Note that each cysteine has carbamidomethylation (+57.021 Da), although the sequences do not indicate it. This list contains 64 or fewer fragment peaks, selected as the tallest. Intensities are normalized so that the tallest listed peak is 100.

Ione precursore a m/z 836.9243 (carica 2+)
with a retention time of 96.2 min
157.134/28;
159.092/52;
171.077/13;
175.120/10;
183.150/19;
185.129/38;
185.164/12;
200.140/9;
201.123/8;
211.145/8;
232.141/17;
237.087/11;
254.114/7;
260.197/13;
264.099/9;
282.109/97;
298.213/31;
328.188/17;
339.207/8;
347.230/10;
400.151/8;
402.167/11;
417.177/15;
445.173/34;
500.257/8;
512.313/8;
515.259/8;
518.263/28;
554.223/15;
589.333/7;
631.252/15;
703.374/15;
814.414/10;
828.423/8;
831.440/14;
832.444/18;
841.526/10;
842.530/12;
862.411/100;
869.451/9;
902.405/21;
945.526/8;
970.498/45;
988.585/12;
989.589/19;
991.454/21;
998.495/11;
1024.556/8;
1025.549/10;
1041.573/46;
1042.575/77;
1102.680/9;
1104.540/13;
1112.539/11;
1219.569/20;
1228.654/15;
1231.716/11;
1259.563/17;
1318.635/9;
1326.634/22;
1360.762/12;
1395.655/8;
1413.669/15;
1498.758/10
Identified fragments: none made
Leading candidate: not identified
Neutral mass: 1671.834 Da

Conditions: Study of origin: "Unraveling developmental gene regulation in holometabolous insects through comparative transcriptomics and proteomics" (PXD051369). Taxon: Bombyx mori. The sample: material: whole animal; time: pupa, day 3 post-pupation; stage: pupa. For digestion, trypsin was used. Peptides were fragmented with HCD and the spectra were recorded on Orbitrap Exploris 480.